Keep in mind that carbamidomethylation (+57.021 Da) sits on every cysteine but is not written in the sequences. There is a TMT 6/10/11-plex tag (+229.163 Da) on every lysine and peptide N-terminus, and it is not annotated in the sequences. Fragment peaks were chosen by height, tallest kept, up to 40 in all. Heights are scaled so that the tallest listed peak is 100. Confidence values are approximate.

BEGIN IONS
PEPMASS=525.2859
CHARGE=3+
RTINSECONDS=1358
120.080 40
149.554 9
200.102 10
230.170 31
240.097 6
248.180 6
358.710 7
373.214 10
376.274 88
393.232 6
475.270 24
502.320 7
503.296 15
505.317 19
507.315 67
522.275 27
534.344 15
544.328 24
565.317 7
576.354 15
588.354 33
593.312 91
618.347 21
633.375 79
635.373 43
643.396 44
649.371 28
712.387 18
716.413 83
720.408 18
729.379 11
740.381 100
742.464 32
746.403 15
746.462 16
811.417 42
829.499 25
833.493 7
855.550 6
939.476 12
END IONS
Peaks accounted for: 376.274 y1 +K, 507.315 y2 +M, 635.373 y3 +Q, 393.232 b1 +Y, 522.275 b2 +E, 593.312 b3 +A, 740.381 b4 +F, 811.417 b5 +A, 939.476 b6 +Q, 618.347 y3-NH3, 746.403 y4-NH3, 565.317 a3, 712.387 a4, 200.102 AQ internal, 120.080 Imm-F, 230.170 cleaved tag
Rank 1: YEAFAQQMK
Conf.: 99%
Modified residues: only the fixed ones
Formula: C66[13C]8H114N14[15N]2O19S
Calculated mass: 1572.8376 Da
Precursor mass error: -1.1 ppm
Bonds covered: 8 of 8
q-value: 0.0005
Taxon: Chaetomium thermophilum
Precursor neutral mass: 1572.836 Da
Residues the ladder does not order: none

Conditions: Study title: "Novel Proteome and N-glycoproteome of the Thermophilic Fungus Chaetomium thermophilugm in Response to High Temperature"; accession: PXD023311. The sample was sourced from Thermochaetoides thermophila. Recorded for this sample: strain: CGMCC 3.17990; material: mycelium; medium: CCM medium; time: 3 days growth; temperature: 30, 50 and 55 °C mixed in one TMT set; fraction: 11. The peptides result from digestion with trypsin. For these measurements the instrument was Q Exactive Plus and fragmentation was done by HCD.